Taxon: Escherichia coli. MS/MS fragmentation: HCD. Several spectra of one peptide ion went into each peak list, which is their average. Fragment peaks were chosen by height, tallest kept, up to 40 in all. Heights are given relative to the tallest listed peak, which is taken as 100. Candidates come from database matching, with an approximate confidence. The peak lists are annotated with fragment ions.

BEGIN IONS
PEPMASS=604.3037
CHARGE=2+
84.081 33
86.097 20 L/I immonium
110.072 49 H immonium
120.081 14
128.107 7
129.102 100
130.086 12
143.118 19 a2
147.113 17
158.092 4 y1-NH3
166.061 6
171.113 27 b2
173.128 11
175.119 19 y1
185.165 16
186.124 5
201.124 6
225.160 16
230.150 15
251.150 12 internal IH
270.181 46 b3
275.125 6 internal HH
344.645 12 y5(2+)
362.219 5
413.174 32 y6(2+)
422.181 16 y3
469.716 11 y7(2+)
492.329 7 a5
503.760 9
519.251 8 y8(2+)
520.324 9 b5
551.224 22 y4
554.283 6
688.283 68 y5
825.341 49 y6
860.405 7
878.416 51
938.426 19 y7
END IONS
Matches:
  GLVIHHESC[Carbamidomethyl]R [99%]
Molecular formula: C50H82N18O15S
Source protein: Bifunctional (p)ppGpp synthase/hydrolase SpoT (spoT, P0AG24)
Protein positions: 591-600